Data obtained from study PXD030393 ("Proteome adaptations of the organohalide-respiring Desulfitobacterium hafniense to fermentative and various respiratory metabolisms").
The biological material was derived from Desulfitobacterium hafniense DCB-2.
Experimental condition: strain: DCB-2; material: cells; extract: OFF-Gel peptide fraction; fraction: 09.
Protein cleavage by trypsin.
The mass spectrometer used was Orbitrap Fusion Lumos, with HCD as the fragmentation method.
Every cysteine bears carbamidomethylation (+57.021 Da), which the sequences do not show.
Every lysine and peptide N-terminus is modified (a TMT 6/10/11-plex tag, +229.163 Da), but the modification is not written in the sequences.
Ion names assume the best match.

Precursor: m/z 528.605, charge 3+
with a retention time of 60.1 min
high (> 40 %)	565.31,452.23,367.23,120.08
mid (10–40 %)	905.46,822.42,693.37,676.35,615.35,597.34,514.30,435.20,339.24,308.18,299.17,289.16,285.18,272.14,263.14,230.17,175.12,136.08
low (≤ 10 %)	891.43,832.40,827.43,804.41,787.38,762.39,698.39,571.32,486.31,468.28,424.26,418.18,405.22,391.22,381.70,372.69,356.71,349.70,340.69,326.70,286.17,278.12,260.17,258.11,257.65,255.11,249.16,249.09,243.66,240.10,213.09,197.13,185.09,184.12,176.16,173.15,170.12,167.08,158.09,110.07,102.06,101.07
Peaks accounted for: 175.12: y1 +R | 289.16: y2 +N | 452.23: y3 +Y | 565.31: y4 +I | 693.37: y5 +Q | 822.42: y6 +E | 367.23: b1 +H | 184.12: b1++ | 514.30: b2 +F | 257.65: b2++ | 615.35: b3 +T | 308.18: b3++ | 762.39: b4 +M(ox) | 381.70: b4++ | 891.43: b5 +E | 158.09: y1-NH3 | 272.14: y2-NH3 | 435.20: y3-NH3 | 676.35: y5-NH3 | 804.41: y6-H2O | 905.46: y7-CH4SO | 597.34: b3-H2O | 299.17: b3-H2O++ | 698.39: b4-CH4SO | 372.69: b4-H2O++ | 827.43: b5-CH4SO | 339.24: a1 | 486.31: a2 | 240.10: int. EQ-H2O | 249.09: int. TM(ox) | 258.11: int. EQ | 278.12: int. YN | 405.22: int. QIY | 101.07: immonium Q | 102.06: immonium E | 110.07: immonium H | 120.08: immonium F | 136.08: immonium Y | 230.17: whole tag
Suggested sequence: HFTM(ox)EQIYNR - 99%
Mods: oxidation on M4
Molecular formula: C67[13C]4H107N18[15N]O20S
Theoretical neutral mass: 1582.7765 Da
Share of listed intensity explained: 81%
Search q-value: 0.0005
Neutral mass: 1582.793 Da
Residues whose order the peaks leave open: none